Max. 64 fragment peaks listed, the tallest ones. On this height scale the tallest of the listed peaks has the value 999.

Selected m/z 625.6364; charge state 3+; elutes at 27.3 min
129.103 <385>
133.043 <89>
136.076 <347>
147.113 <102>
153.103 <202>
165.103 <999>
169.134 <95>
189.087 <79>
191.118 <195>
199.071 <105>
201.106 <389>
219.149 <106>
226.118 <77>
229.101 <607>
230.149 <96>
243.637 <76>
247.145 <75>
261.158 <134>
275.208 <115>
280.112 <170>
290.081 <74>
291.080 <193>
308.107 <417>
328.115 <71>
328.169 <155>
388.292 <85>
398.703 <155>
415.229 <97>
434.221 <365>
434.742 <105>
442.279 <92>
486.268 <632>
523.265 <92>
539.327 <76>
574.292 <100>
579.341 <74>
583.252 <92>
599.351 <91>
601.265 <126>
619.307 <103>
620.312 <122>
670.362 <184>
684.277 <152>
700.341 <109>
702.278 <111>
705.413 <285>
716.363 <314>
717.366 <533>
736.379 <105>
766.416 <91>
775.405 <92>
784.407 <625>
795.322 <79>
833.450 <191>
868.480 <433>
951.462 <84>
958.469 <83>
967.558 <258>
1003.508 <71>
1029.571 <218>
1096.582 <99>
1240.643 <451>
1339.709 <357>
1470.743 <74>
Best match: FC[+57.0215]PMVGSEVYSTEIKK - almost certain, 99%
PTMs: carbamidomethylation on C2; Formula: C83H131N19O26S2; Calculated monoisotopic mass: 1873.8954 Da; Mass error: -4.3 ppm; Matched intensity: 37%; Taxon: Homo sapiens; Residues whose order the peaks leave open: F1-C2, G6-S7, E8-V9, S11-E13
Fragment ions: 129.103 -> y1-H2O+; 133.043 -> Imm-C(cam); 136.076 -> Imm-Y; 147.113 -> y1+; 275.208 -> y2+; 280.112 -> a2+; 308.107 -> b2+; 328.169 -> int PMV; 388.292 -> y3+; 434.742 -> y7++; 601.265 -> int PMVGSE; 670.362 -> y12++; 705.413 -> y6+; 775.405 -> y14-H2O++; 784.407 -> y14++; 868.480 -> y7+; 1096.582 -> y9+; 1240.643 -> y11+; 1339.709 -> y12+; 1470.743 -> y13+

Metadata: The material is from Homo sapiens. Recorded for this sample: run type: fraction series; strain: Hep3B; material: cells; health: hepatocellular carcinoma; method: Q Exactive, data-dependent LC-MS/MS; fraction: fraction 7. Fragmentation by HCD.